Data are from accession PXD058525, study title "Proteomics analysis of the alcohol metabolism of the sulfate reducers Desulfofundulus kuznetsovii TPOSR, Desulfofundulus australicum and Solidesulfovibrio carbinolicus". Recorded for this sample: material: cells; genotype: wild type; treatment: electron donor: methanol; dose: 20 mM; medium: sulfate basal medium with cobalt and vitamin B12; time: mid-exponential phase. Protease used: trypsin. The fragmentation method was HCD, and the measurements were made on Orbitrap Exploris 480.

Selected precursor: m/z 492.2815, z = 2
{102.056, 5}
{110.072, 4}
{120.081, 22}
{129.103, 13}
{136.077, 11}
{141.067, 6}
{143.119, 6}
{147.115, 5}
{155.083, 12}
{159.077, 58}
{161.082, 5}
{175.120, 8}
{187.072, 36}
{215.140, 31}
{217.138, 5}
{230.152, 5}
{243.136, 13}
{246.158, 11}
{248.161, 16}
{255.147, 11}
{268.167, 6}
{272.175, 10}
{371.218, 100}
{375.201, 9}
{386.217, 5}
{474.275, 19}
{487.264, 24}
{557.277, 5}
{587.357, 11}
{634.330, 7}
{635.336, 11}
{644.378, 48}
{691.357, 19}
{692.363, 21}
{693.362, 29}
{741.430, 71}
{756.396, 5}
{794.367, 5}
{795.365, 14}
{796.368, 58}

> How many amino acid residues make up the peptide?
Residue count: 9.

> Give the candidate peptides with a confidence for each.
LEPGLVEAR
Confidence: almost certain

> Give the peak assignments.
102.056 immonium E, 155.083 int(PG), 175.120 y1+, 215.140 a2+, 243.136 b2+, 246.158 y2+, 268.167 int(PGL), 371.218 y7++, 375.201 y3+, 474.275 y4+, 587.357 y5+, 644.378 y6+, 741.430 y7+

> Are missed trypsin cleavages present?
No missed cleavages.

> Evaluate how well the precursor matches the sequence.
We calculate m/z 492.2796, so the error is +3.8 ppm.

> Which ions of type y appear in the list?
y1, y2, y3, y4, y5, y6 and y7.